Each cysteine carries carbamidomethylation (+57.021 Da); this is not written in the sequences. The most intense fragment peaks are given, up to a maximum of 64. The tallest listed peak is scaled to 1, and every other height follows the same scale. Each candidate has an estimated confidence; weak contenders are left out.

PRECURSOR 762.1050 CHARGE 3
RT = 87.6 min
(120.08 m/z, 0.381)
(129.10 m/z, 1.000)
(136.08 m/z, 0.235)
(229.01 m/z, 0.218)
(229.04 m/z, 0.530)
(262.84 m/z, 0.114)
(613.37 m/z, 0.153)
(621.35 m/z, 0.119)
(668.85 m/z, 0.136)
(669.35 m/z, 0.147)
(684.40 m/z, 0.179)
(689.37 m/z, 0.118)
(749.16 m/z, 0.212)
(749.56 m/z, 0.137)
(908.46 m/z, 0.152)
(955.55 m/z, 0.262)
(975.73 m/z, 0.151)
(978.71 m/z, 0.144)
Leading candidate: KDFLAGGVAAAISKTAVAPIERV (tentative, 60%)
Measured neutral mass: 2283.293 Da
Fragment annotation:
(120.08 m/z, 0.381) "immonium F"
(129.10 m/z, 1.000) "?"
(136.08 m/z, 0.235) "?"
(229.01 m/z, 0.218) "?"
(229.04 m/z, 0.530) "?"
(262.84 m/z, 0.114) "?"
(613.37 m/z, 0.153) "y5"
(621.35 m/z, 0.119) "?"
(668.85 m/z, 0.136) "?"
(669.35 m/z, 0.147) "?"
(684.40 m/z, 0.179) "y6"
(689.37 m/z, 0.118) "b7"
(749.16 m/z, 0.212) "?"
(749.56 m/z, 0.137) "?"
(908.46 m/z, 0.152) "?"
(955.55 m/z, 0.262) "y9"
(975.73 m/z, 0.151) "?"
(978.71 m/z, 0.144) "?"

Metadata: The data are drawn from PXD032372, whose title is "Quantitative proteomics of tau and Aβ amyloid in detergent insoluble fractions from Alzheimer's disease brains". Organism of origin: Homo sapiens. The peptides result from digestion with Lys-N. The instrument was Orbitrap Eclipse, and the fragmentation method was HCD.